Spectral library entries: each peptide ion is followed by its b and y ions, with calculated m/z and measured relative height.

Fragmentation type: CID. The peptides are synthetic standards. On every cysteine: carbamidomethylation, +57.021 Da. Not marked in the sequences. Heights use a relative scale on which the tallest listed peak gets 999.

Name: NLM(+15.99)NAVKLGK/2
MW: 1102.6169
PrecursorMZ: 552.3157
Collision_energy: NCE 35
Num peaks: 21
204.134 112 y2
228.134 90 b2
308.213 4 y6++
317.218 195 y3
375.170 88 b3
394.210 5 b7++
438.752 234 y8++
445.313 236 y4
479.263 83 b9++
489.213 32 b4
495.294 288 y9++
544.382 999 y5
560.250 84 b5
615.419 97 y6
659.318 145 b6
729.462 335 y7
787.413 39 b7
876.497 360 y8
900.497 180 b8
957.519 75 b9
989.581 4 y9

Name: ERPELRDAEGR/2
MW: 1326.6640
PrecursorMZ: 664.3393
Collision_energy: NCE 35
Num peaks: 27
232.140 317 y2
286.151 145 b2
361.183 17 y3
383.204 40 b3
391.219 16 b6++
408.720 6 y7++
432.220 975 y4
448.733 63 b7++
473.241 5 y8++
484.251 41 b8++
512.246 318 b4
521.767 154 y9++
547.247 296 y5
548.773 87 b9++
577.283 766 b10++
599.818 999 y10++
625.330 470 b5
703.348 24 y6
781.432 227 b6
816.432 232 y7
896.458 469 b7
945.475 15 y8
967.496 52 b8
1042.528 252 y9
1096.538 205 b9
1153.560 131 b10
1198.629 44 y10

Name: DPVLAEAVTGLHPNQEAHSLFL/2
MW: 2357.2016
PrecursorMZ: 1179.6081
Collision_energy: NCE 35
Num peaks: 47
392.254 2 y3
425.239 26 b4
479.286 9 y4
496.277 42 b5
602.322 2 b12++
616.345 62 y5
625.319 81 b6
687.382 43 y6
696.356 170 b7
703.365 2 y12++
771.899 10 b15++
782.399 19 y14++
795.425 171 b8
816.425 12 y7
836.420 40 b16++
867.452 23 y16++
896.472 109 b9
931.973 53 y17++
940.469 318 b18++
944.484 30 y8
953.494 78 b10
967.492 29 y18++
983.984 425 b19++
1024.034 84 y19++
1040.526 515 b20++
1058.526 56 y9
1066.578 195 b11
1073.568 37 y20++
1114.061 999 b21++
1122.095 568 y21++
1155.579 483 y10
1203.637 349 b12
1292.638 236 y11
1300.690 14 b13
1405.722 54 y12
1414.733 26 b14
1462.744 242 y13
1542.791 34 b15
1563.791 233 y14
1662.860 79 y15
1671.834 77 b16
1733.897 74 y16
1742.871 120 b17
1862.940 27 y17
1879.930 13 b18
1933.977 21 y18
1966.962 1 b19

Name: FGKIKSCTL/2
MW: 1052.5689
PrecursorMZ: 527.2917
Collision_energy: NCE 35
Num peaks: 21
205.097 62 b2
233.150 155 y2
304.657 5 y5++
331.205 33 b6++
333.192 293 b3
361.199 14 y6++
393.180 98 y3
411.221 99 b7++
425.247 793 y7++
446.276 826 b4
453.758 637 y8++
461.744 999 b8++
480.212 128 y4
574.371 223 b5
608.307 669 y5
661.403 67 b6
721.391 944 y6
821.434 167 b7
849.486 86 y7
906.508 110 y8
922.482 70 b8

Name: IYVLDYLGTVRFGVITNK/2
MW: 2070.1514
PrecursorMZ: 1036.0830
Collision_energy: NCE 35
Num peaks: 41
362.203 119 y3
376.223 139 b3
475.287 158 y4
489.307 36 b4
517.311 16 y9++
574.356 43 y5
596.346 51 y11++
604.334 165 b5
631.377 83 y6
647.364 41 b11++
734.420 501 y13++
749.409 57 b13++
767.397 157 b6
778.446 233 y7
791.933 111 y14++
798.943 59 b14++
848.475 341 y15++
855.485 257 b15++
880.482 157 b7
898.009 415 y16++
906.009 244 b16++
934.547 526 y8
937.503 92 b8
963.030 147 b17++
979.541 200 y17++
1038.551 2 b9
1134.663 306 y10
1137.619 77 b10
1191.684 999 y11
1293.720 370 b11
1304.769 470 y12
1440.789 112 b12
1467.832 393 y13
1497.810 65 b13
1582.859 197 y14
1596.878 275 b14
1695.943 122 y15
1709.963 377 b15
1795.011 47 y16
1811.010 117 b16
1925.053 68 b17